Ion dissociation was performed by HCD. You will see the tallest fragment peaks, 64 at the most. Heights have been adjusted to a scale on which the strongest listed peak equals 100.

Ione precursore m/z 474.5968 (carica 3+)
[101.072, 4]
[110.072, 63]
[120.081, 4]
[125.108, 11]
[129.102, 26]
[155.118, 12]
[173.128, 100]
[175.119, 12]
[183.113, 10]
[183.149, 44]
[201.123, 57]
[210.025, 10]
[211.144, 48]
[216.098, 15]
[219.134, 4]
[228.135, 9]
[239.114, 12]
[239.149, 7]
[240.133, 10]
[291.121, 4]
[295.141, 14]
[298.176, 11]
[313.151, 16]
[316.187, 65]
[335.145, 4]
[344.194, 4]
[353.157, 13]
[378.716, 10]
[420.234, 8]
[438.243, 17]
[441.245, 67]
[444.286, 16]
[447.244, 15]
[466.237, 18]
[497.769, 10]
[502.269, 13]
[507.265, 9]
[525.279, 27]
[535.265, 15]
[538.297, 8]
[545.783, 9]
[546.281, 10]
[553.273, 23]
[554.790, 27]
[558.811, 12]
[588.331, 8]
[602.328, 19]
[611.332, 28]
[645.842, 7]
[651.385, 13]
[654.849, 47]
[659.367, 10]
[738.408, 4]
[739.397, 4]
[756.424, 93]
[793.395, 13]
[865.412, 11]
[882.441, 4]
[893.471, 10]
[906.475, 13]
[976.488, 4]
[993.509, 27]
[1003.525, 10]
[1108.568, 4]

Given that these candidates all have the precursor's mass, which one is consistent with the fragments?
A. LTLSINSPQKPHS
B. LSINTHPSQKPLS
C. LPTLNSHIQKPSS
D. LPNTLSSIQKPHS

Answer B: LSINTHPSQKPLS.

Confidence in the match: 0.99
Peak annotations: a2 = 173.128, y7 = 756.424, int(PSQK) = 441.245, y3 = 316.187, imm. H = 110.072, b2 = 201.123, int(PL) = 211.144, y12++ = 654.849, int(PL-CO) = 183.149, y11++ = 611.332, y10++ = 554.790, b11++ = 602.328, int(INTH) = 466.237, y8-H2O++ = 438.243, int(PSQ) = 313.151, y4 = 444.286, y8++ = 447.244, int(NT) = 216.098, int(PSQ-H2O) = 295.141, int(PSQKPL) = 651.385, int(NTH) = 353.157, int(TH) = 239.114, y3-H2O = 298.176, y7++ = 378.716, y6 = 659.367, y9++ = 497.769, y10-NH3++ = 546.281, b2-H2O = 183.113, y10-H2O++ = 545.783, int(IN) = 228.135, int(PSQKP) = 538.297, y12-H2O++ = 645.842, y2 = 219.134, y7-NH3 = 739.397, imm. Q = 101.072, y10 = 1108.568, int(NTH-H2O) = 335.145, int(SQK) = 344.194, y7-H2O = 738.408